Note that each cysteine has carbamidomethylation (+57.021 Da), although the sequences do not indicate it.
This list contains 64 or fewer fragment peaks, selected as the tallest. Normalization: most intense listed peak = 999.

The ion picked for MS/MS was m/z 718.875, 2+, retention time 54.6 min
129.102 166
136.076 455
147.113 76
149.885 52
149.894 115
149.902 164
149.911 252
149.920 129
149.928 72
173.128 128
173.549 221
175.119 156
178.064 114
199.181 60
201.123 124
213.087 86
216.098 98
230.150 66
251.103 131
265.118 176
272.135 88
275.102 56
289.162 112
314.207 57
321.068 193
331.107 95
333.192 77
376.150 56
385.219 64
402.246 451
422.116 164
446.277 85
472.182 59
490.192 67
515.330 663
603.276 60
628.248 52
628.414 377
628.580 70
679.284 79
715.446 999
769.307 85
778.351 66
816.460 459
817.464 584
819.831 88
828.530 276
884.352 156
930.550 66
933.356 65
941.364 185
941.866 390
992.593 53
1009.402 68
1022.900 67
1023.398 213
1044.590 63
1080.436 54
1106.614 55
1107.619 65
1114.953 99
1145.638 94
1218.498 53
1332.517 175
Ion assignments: 147.113: y1 | 333.192: y2 | 446.277: y3 | 816.460: y7 | 129.102: y1-18 | 275.102: b2-18 | 376.150: b3-18 | 490.192: b4-18 | 603.276: b5-18 | 265.118: a2 | 136.076: imm. Y
Sequence: EYTNLPSSVLWK
Est. probability: 90%
Modified residues: none | Molecular formula: C67H101N15O20 | Theoretical neutral mass: 1435.7347 Da | Share of listed intensity explained: 17% | Bonds covered: 4 of 11 | Measured neutral mass: 1435.735 Da
Looks chimeric with: CCTKPESERMPCTEDYLSLILNR (4+, m/z 718.83): 175.119: y1 | 289.162: y2 | 321.068: b2 | 402.246: y3 | 422.116: b3 | 515.330: y4 | 628.414: y5 | 715.446: y6 | 828.530: y7 | 1106.614: y9

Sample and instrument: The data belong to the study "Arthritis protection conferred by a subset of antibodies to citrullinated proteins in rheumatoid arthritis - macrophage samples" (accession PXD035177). This one is from Mus musculus. Recorded for this sample: material: macrophage protein extract; treatment: LPS stimulation overnight; dose: 500 ng/ml LPS; extract: immunoprecipitation with biotinylated monoclonal antibody. enzyme=trypsin. The measurements used Orbitrap Fusion Lumos as the mass spectrometer and HCD for fragmentation.